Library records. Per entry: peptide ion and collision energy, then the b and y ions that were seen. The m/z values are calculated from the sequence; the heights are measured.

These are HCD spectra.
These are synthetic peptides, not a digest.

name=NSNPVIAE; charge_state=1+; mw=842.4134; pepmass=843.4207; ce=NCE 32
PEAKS
202.082/1000 <b2>
219.098/80 <y2>
316.125/500 <b3>
332.182/200 <y3>
413.178/650 <b4>
512.246/500 <b5>
528.303/550 <y5>
625.330/160 <b6>

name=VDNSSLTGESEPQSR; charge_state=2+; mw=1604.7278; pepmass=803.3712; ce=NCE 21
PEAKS
175.119/50 <y1>
215.103/40 <b2>
262.151/70 <y2>
329.146/90 <b3>
390.210/20 <y3>
416.178/120 <b4>
487.262/1000 <y4>
503.210/90 <b5>
595.786/10 <y11(2+)>
616.294/410 <b6>
639.302/20 <y12(2+)>
696.323/200 <y13(2+)>
703.337/470 <y6>
717.341/160 <b7>
753.837/50 <y14(2+)>
774.363/50 <b8>
832.380/180 <y7>
889.401/830 <y8>
903.405/170 <b9>
990.437/910 <b10>
1103.533/240 <y10>
1119.480/230 <b11>
1190.565/180 <y11>
1277.597/70 <y12>
1344.591/30 <b13>
1391.640/20 <y13>
1431.623/20 <b14>

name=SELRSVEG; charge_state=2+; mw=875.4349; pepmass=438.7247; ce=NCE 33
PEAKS
205.082/50 <y2>
217.082/370 <b2>
287.153/40 <b5(2+)>
486.267/180 <b4>
547.283/190 <y5>
573.299/410 <b5>
660.367/1000 <y6>
672.367/580 <b6>
789.410/100 <y7>
801.410/130 <b7>

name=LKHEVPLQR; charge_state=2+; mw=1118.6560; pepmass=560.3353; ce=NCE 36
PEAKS
175.119/240 <y1>
242.186/90 <b2>
303.178/50 <y2>
379.245/50 <b3>
416.262/80 <y3>
439.746/1000 <y7(2+)>
503.793/80 <y8(2+)>
508.288/50 <b4>
513.314/690 <y4>
607.356/20 <b5>
612.383/690 <y5>
741.425/880 <y6>
878.484/520 <y7>
1006.579/10 <y8>

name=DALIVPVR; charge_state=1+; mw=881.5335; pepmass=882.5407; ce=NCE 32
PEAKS
175.119/330 <y1>
300.155/730 <b3>
371.240/350 <y3>
413.239/610 <b4>
470.309/80 <y4>
512.308/70 <b5>
767.514/1000 <y7>

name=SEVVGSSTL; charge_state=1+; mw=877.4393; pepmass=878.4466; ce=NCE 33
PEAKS
132.102/10 <y1>
217.082/920 <b2>
233.150/140 <y2>
316.150/1000 <b3>
320.182/30 <y3>
415.219/110 <b4>
464.235/30 <y5>
472.240/60 <b5>
559.272/40 <b6>
563.304/70 <y6>
662.372/10 <y7>

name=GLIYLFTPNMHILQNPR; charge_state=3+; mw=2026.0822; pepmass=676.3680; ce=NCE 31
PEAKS
171.113/160 <b2>
175.119/70 <y1>
272.172/100 <y2>
284.197/370 <b3>
386.215/100 <y3>
439.254/60 <y7(2+)>
447.260/160 <b4>
514.273/120 <y4>
560.344/40 <b5>
610.322/1000 <y10(2+)>
627.357/300 <y5>
660.846/440 <y11(2+)>
734.380/310 <y12(2+)>
740.441/220 <y6>
790.922/310 <y13(2+)>
872.454/200 <y14(2+)>
877.500/280 <y7>
1008.541/110 <y8>
1122.584/100 <y9>
1219.636/450 <y10>
1320.684/40 <y11>
1467.753/60 <y12>

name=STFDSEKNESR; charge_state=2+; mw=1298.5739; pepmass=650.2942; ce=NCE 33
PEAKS
175.119/150 <y1>
189.087/520 <b2>
262.151/540 <y2>
317.169/40 <y5(2+)>
391.194/100 <y3>
425.207/320 <y7(2+)>
451.182/120 <b4>
482.720/420 <y8(2+)>
505.237/440 <y4>
556.254/1000 <y9(2+)>
606.778/470 <y10(2+)>
633.331/600 <y5>
762.374/340 <y6>
849.406/920 <y7>
964.433/910 <y8>
1038.438/80 <b9>
1111.501/560 <y9>

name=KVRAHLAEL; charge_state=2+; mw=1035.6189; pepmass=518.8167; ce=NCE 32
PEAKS
132.102/90 <y1>
261.145/80 <y2>
296.688/120 <b5(2+)>
353.230/460 <b6(2+)>
384.272/50 <b3>
388.748/830 <b7(2+)>
445.266/40 <y4>
453.269/1000 <b8(2+)>
592.368/340 <b5>
705.452/320 <b6>
776.489/360 <b7>
809.463/120 <y7>
905.532/110 <b8>
908.531/110 <y8>

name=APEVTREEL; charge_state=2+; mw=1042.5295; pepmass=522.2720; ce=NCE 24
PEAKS
132.102/40 <y1>
169.097/110 <b2>
298.140/100 <b3>
397.208/60 <b4>
438.227/20 <y7(2+)>
456.725/170 <b8(2+)>
486.753/1000 <y8(2+)>
498.256/10 <b5>
546.288/40 <y4>
647.336/180 <y5>
654.357/20 <b6>
746.404/180 <y6>
783.400/30 <b7>
875.447/290 <y7>
912.442/40 <b8>
972.500/30 <y8>

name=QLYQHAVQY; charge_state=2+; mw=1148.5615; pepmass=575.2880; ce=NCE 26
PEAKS
182.081/1000 <y1>
242.150/355 <b2>
310.140/933 <y2>
335.669/44 <b5(2+)>
371.188/133 <b6(2+)>
405.213/133 <b3>
409.208/111 <y3>
420.722/222 <b7(2+)>
454.717/44 <y7(2+)>
480.245/44 <y4>
484.751/556 <b8(2+)>
533.272/22 <b4>
617.304/200 <y5>
670.331/67 <b5>
741.368/244 <b6>
745.363/89 <y6>
840.436/733 <b7>
908.426/511 <y7>
968.495/178 <b8>
1021.510/67 <y8>